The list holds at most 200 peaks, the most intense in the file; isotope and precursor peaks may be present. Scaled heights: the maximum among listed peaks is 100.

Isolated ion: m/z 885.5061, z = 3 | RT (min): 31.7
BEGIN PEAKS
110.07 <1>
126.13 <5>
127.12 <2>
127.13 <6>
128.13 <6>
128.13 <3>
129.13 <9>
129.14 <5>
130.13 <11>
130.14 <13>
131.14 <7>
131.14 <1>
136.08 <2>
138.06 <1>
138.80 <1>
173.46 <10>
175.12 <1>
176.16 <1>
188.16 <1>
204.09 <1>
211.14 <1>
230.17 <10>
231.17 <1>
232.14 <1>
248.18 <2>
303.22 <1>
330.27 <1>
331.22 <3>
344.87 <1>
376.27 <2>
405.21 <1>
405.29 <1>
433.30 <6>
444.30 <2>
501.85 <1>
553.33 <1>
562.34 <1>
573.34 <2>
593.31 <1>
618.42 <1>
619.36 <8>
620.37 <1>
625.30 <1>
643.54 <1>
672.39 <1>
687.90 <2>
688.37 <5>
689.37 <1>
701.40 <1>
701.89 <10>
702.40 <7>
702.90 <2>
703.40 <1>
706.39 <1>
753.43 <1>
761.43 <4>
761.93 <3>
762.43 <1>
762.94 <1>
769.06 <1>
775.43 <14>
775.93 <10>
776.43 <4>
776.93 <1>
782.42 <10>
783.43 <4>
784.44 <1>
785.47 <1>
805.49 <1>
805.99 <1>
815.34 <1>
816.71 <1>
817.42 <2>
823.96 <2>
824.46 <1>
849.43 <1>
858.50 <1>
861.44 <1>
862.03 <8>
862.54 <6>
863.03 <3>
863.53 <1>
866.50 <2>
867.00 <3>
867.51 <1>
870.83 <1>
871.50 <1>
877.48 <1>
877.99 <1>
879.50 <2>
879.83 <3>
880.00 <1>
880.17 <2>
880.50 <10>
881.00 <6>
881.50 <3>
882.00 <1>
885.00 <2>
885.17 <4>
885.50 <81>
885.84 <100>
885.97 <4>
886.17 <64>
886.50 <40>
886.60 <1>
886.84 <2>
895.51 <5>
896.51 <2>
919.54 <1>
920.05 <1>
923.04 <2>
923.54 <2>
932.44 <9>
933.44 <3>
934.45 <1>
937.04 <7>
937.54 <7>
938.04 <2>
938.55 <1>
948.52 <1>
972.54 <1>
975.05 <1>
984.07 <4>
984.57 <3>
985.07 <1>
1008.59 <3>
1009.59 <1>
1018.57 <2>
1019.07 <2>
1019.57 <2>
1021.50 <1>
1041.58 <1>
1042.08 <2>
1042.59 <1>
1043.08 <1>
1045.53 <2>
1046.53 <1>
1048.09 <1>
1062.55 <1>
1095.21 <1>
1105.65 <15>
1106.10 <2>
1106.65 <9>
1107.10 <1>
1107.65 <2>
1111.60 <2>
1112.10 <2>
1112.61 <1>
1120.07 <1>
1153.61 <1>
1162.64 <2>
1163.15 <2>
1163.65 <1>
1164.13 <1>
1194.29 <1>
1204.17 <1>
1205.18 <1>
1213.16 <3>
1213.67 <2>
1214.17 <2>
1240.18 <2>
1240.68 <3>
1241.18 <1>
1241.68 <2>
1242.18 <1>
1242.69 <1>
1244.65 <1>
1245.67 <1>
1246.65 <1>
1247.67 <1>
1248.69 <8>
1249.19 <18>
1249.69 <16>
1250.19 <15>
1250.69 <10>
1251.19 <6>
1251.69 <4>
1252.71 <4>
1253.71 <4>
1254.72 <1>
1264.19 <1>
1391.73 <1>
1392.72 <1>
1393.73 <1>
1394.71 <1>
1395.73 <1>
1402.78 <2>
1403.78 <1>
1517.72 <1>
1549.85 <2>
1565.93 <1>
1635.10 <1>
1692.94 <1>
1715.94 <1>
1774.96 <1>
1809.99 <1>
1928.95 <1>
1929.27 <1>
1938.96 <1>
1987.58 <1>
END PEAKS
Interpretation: [TMT6plex]-TIEDEDLK[TMT6plex]FPLIYGEGK[TMT6plex] (confidence 0.99)
Modifications: a TMT 6/10/11-plex tag on the N-terminus, a TMT 6/10/11-plex tag on K8 and a TMT 6/10/11-plex tag on K17 | Molecular formula: C114[13C]12H199N22[15N]3O36 | Monoisotopic mass: 2653.4823 Da | Bond coverage: 16 of 16 | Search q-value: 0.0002 | Protein: Protein phosphatase 1H (PPM1H, Q9ULR3) | Precursor neutral mass: 2653.496 Da
Peak identities:
- 885.84: parent^3+ isotope
- 885.50: parent^3+
- 886.17: parent^3+ 2nd isotope
- 886.50: parent^3+ 3rd isotope
- 1105.65: y8
- 775.43: b9^2+
- 130.14: tag reporter
- 130.13: tag reporter
- 782.42: y5
- 230.17: whole tag
- 775.93: b9^2+ isotope
- 880.50: b11^2+
- 701.89: b8^2+
- 932.44: b6
- 1106.65: y8 isotope
- 129.13: tag reporter
- 619.36: y4
- 862.03: y11^2+
- 937.04: b12^2+
- 702.40: b8^2+ isotope
- 131.14: tag reporter
- 937.54: b12^2+ isotope
- 862.54: y11^2+ isotope
- 127.13: tag reporter
- 128.13: tag reporter
- 881.00: b11^2+ isotope
- 433.30: y2
- 895.51: y6
- 688.37: b4
- 126.13: tag reporter
- 129.14: tag reporter
- 1252.71: y9
- 776.43: b9^2+ 2nd isotope
- 783.43: y5 isotope
- 984.07: y13^2+
- 1253.71: y9 isotope
- 881.50: b11^2+ 2nd isotope
- 984.57: y13^2+ isotope
- 933.44: b6 isotope
- 128.13: tag reporter
- 863.03: y11^2+ 2nd isotope
- 879.83: parent-H2O^3+ isotope
- 331.22: b1
- 1008.59: y7
- 702.90: b8^2+ 2nd isotope
- 376.27: y1
- 879.50: parent-H2O^3+
- 1112.10: b15^2+ isotope
- 1402.78: b8
- 1018.57: b13^2+
- 823.96: b10^2+
- 444.30: b2
- 1107.65: y8 2nd isotope
- 896.51: y6 isotope
- 127.12: tag reporter
- 1162.64: y16^2+
- 573.34: b3
- 1111.60: b15^2+
- 880.17: parent-H2O^3+ 2nd isotope
- 938.04: b12^2+ 2nd isotope
- 1045.53: b7
- 1019.07: b13^2+ isotope
- 1019.57: b13^2+ 2nd isotope
- 1106.10: y15^2+
- 817.42: b5
- 1549.85: b9
- 1163.15: y16^2+ isotope
- 136.08: imm(Y)
- 776.93: b9^2+ 3rd isotope
- 562.34: y3
- 824.46: b10^2+ isotope
- 689.37: b4 isotope
- 1403.78: b8 isotope
- 805.99: y10^2+ isotope
- 1163.65: y16^2+ 2nd isotope
- 871.50: b11-H2O^2+
- 919.54: y12^2+
- 985.07: y13^2+ 2nd isotope
- 1112.61: b15^2+ 2nd isotope
- 553.33: y8^2+
- 620.37: y4 isotope
- 805.49: y10^2+
- 882.00: b11^2+ 3rd isotope
- 934.45: b6 2nd isotope
- 1009.59: y7 isotope
- 703.40: b8^2+ 3rd isotope
- 211.14: internal-PL
- 618.42: internal-LK[TMT6plex]F
- 920.05: y12^2+ isotope
- 231.17: whole tag isotope
- 303.22: a1
- 1041.58: y14^2+
- 131.14: tag reporter
- 975.05: y13-H2O^2+
- 1046.53: b7 isotope
- 1254.72: y9 2nd isotope

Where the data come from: Biological source: Homo sapiens. Recorded for this sample: material: sperm from semen; clinical group: normal. The digesting enzyme was trypsin. For these measurements the instrument was Orbitrap Fusion and fragmentation was done by HCD.